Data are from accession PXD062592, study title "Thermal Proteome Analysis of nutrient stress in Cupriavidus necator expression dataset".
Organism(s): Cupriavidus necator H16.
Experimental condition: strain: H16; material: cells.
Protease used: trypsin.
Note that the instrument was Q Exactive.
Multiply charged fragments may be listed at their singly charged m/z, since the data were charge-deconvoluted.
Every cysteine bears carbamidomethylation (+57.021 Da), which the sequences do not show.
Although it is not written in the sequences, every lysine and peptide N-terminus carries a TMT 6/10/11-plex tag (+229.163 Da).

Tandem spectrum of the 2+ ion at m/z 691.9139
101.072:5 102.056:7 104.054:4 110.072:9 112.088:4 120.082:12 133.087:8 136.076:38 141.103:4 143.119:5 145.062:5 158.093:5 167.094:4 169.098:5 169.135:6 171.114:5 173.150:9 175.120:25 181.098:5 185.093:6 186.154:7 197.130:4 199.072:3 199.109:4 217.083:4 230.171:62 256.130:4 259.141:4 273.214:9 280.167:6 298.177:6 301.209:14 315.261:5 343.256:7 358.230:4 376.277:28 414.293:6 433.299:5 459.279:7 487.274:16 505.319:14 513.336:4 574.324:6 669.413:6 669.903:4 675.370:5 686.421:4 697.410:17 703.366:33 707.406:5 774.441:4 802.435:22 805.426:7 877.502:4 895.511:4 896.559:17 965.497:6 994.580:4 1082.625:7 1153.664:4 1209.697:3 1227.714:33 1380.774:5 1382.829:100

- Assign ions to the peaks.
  {"y1 +R": 175.120, "y6": 686.421, "y8 +PL": 896.559, "y10 +GE": 1082.625, "b1 +A": 301.209, "b2 +G": 358.230, "b3 +E": 487.274, "b5 +PL": 697.410, "b7 +PT": 895.511, "b8 +V": 994.580, "y1-NH3": 158.093, "y2-NH3": 259.141, "b7-H2O": 877.502, "a1": 273.214, "a3": 459.279, "a5": 669.413, "precursor": 1382.829, "internal PTV-H2O": 280.167, "internal PTV": 298.177, "imm. E": 102.056, "imm. R-NH3": 112.088, "whole tag": 230.171}

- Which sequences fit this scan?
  {"AGEPLPTVITR": "99%"}

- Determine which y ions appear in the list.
  y1, y6, y8 and y10.

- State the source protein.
  Glutamine--tRNA ligase (glnS, Q0K808), residues 38 to 48.